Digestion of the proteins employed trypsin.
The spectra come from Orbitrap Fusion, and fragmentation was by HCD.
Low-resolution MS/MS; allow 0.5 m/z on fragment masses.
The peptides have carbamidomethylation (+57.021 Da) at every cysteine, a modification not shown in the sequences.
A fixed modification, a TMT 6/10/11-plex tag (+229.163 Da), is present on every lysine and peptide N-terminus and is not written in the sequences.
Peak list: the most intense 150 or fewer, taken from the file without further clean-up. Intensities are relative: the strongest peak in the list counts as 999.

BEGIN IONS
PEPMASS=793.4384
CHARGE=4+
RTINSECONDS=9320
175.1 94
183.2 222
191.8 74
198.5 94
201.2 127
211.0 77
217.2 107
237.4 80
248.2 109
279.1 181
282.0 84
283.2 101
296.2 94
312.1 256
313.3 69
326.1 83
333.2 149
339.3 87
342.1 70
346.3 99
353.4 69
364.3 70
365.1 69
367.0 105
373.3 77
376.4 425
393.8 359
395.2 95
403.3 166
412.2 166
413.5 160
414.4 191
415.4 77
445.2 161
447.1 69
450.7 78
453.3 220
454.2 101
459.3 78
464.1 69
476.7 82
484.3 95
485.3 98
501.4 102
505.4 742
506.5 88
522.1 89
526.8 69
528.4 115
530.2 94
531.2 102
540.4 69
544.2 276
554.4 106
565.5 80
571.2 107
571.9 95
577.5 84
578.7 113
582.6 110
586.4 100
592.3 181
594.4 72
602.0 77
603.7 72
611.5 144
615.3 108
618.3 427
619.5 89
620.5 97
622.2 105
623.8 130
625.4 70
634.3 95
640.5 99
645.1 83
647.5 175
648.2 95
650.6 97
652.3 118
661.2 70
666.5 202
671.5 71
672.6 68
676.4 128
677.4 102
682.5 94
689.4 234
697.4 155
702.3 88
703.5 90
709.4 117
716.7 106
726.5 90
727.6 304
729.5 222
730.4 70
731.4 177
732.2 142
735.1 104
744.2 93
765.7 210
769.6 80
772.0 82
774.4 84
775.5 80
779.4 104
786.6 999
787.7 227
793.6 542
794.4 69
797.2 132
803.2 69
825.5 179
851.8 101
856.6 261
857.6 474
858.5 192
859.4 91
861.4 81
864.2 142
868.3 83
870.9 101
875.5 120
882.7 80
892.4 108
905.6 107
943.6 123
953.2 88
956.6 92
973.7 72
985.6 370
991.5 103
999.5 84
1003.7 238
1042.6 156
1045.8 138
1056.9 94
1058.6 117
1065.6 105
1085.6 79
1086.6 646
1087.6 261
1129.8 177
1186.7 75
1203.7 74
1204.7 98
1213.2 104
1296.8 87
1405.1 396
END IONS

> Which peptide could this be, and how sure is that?
LAPESEETPLTAAQLFSEAVAPAIEK 99%

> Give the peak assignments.
y1 at 376.4 | y2 at 505.4 | y3 at 618.3 | y4 at 689.4 | y5 at 786.6 | y5++ at 393.8 | y6 at 857.6 | b2 at 414.4 | b4 at 640.5 | b5 at 727.6 | b6 at 856.6 | b7 at 985.6 | b8 at 1086.6 | b10 at 1296.8 | y4-H2O at 671.5 | y5-NH3 at 769.6 | y2 isotope at 506.5 | y3 isotope at 619.5 | y5 isotope at 787.7 | y6 isotope at 858.5 | b8 isotope at 1087.6

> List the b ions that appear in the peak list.
b2, b4, b5, b6, b7, b8 and b10.

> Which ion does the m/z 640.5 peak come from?
That's b4 at m/z 640.5, in other words the first 4 residues (LAPE), charge 1+.